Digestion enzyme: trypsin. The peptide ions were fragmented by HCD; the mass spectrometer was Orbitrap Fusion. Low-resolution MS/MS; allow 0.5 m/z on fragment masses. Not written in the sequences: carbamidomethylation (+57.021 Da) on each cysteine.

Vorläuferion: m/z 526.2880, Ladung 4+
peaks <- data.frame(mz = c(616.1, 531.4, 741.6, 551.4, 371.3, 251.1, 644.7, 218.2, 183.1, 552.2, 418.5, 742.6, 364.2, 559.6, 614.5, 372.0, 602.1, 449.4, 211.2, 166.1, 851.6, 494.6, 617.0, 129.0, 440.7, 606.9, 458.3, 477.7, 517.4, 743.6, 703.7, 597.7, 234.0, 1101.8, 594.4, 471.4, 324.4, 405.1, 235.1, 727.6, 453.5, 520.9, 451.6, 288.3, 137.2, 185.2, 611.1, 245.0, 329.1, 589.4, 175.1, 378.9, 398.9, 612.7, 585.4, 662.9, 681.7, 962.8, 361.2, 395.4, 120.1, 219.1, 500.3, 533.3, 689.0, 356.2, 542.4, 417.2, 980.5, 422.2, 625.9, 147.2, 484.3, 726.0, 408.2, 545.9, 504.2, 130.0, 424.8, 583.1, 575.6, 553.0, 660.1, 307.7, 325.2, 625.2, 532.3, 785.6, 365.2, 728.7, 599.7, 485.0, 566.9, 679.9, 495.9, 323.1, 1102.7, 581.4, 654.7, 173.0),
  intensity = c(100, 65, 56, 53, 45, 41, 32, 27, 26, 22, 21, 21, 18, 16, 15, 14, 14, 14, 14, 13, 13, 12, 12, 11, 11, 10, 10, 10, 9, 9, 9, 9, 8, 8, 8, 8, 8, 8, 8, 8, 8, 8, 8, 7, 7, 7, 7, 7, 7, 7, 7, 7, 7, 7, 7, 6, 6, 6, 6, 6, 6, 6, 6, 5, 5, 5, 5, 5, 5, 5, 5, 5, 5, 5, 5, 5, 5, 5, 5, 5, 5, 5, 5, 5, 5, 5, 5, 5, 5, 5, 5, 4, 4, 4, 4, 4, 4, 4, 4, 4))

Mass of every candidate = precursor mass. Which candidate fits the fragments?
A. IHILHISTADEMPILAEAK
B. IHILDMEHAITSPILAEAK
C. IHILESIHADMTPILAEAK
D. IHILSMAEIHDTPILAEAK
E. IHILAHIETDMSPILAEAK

A fits best. Count the b and y ions that match: 24 for A, 17 for B, 15 for C, 16 for D and 14 for E.

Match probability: 0.99
Fragment annotation:
y1	147.2
y2	218.2
y4	418.5
y5	531.4
y6	644.7
y7	741.6
y7 2+	371.3
y11 2+	594.4
b2	251.1
b3 2+	183.1
b4	477.7
b5	614.5
b6	727.6
b8 2+	458.3
b10	1101.8
b10 2+	551.4
b11 2+	616.1
b11-H2O 2+	606.9
b3 or b6 2+	364.2
a4 or b8-H2O 2+	449.4
y5 isotope	532.3
b6 isotope	728.7
y7 isotope	742.6
b10 isotope	1102.7